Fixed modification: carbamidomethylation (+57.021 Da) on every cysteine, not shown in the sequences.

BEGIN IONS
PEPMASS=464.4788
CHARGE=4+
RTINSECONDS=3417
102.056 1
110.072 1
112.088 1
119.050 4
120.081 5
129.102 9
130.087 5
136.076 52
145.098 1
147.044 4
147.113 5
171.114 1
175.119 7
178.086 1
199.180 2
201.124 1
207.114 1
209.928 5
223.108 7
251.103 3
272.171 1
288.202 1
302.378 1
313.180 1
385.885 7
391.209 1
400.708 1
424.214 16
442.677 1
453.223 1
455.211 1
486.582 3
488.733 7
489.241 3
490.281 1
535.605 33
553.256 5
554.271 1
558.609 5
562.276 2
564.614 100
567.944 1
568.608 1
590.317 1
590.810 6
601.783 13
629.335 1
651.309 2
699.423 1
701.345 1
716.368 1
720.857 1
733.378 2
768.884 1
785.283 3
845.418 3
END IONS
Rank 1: YSFRVPEEERMQQR (0.99)
Calculated mass: 1853.8843 Da
What each peak is: immonium E 102.056 | immonium R-NH3 112.088 | immonium F 120.081 | immonium Y 136.076 | y1 175.119 | a2 223.108 | b2 251.103 | int. SFR 391.209 | y6++ 424.214 | int. VPEE 455.211 | y11+++ 486.582 | y7++ 488.733 | int. SFRV 490.281 | y12+++ 535.605 | y8++ 553.256 | b4 554.271 | y4 562.276 | y13+++ 564.614 | y9++ 601.783 | y10++ 651.309 | y5-NH3 701.345 | y11-NH3++ 720.857

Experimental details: organism=Homo sapiens. Experimental condition: material: cultured breast cancer cells. Digest: trypsin. Precursors were fragmented using HCD.